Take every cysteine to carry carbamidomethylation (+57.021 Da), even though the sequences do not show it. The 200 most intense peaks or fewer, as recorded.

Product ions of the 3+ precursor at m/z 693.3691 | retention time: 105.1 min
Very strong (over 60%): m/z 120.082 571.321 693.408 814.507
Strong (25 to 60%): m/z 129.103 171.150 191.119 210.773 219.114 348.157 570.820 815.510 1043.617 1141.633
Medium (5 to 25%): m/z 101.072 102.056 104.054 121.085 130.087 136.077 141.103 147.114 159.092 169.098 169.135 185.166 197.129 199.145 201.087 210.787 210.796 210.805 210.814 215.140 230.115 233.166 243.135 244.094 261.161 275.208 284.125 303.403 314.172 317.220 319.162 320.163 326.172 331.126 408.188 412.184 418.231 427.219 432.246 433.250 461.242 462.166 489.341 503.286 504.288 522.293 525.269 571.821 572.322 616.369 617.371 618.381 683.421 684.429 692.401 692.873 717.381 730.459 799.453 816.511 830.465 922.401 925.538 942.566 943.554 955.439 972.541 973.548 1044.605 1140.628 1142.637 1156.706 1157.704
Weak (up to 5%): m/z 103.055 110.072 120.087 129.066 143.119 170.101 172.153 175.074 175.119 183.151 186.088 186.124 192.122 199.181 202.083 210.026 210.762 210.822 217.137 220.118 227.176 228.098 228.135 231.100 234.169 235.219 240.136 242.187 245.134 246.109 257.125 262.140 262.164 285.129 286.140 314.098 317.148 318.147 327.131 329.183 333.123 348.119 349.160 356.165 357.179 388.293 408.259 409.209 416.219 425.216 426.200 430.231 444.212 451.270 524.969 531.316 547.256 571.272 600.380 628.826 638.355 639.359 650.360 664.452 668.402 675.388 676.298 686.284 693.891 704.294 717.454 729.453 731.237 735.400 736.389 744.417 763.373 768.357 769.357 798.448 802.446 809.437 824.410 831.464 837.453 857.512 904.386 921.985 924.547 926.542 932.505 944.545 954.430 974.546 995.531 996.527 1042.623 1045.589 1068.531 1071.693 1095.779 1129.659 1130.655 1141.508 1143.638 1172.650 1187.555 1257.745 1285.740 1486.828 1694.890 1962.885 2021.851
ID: FAELMSNEITQPVETIKK, 0.99
PTMs: none
Molecular formula: C92H152N22O30S
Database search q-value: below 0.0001
Annotated peaks: immonium Q = 101.072 | immonium E = 102.056 | immonium M = 104.054 | immonium F = 120.082 | immonium F M+1 = 121.085 | y1-H2O = 129.103 | y1-NH3 = 130.087 | y1 = 147.114 | a2 = 191.119 | a2 M+1 = 192.122 | b2 = 219.114 | b2 M+1 = 220.118 | y2 = 275.208 | internal AEL = 314.172 | internal PVE = 326.172 | internal SNE = 331.126 | internal MSN = 333.123 | b3 = 348.157 | b3 M+1 = 349.160 | internal NEI = 357.179 | y3 = 388.293 | internal PVET = 427.219 | a4 = 433.250 | internal SNEI = 444.212 | b4 = 461.242 | internal MSNE = 462.166 | y4 = 489.341 | y5-H2O = 600.380 | y5 = 618.381 | internal PVETIK = 668.402 | y6 = 717.454 | y13-NH3^2+ = 735.400 | y14^2+ = 809.437 | y7 = 814.507 | y7 M+1 = 815.510 | y7 M+2 = 816.511 | b8-H2O = 904.386 | y16-NH3^2+ = 921.985 | b8 = 922.401 | y8-H2O = 924.547 | y8-NH3 = 925.538 | y8-NH3 M+1 = 926.542 | y8 = 942.566 | y9 = 1043.617 | y10 = 1156.706 | y10 M+1 = 1157.704 | y11 = 1285.740 | y13 = 1486.828

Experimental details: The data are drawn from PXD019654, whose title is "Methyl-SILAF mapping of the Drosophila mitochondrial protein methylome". The sample material stems from Drosophila melanogaster. Enzyme: trypsin. Fragmentation used: HCD.